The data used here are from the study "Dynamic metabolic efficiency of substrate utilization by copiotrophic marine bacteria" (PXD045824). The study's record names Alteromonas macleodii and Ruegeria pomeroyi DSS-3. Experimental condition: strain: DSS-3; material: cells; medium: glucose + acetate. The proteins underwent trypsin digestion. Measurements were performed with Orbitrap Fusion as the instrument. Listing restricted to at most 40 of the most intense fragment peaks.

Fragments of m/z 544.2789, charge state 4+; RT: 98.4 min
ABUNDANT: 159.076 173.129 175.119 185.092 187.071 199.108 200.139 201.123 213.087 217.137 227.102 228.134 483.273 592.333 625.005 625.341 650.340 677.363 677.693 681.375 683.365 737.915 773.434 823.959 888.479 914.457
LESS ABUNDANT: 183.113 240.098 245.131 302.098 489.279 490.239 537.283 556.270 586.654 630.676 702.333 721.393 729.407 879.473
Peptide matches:
1. DADPETALSNKRFPWLSAR: 0.99
Modifications: none | Precursor error: -2.4 ppm | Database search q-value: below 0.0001 | Source protein: Aminomethyl transferase family protein (SPO0635, Q5LVR5) | Species: Ruegeria pomeroyi
Peak assignments:
  159.076 a2
  173.129 LS-CO internal
  175.119 y1
  183.113 LS-H2O internal
  185.092 DP-CO internal
  187.071 b2
  199.108 PE-CO internal
  201.123 LS internal
  213.087 DP internal
  227.102 PE internal
  302.098 b3
  625.005 y16^3
  625.341 y16^3 13C
  681.375 y11^2
  729.407 y6
  737.915 y12^2
  773.434 y13^2
  823.959 y14^2
  879.473 y15-H2O^2
  888.479 y15^2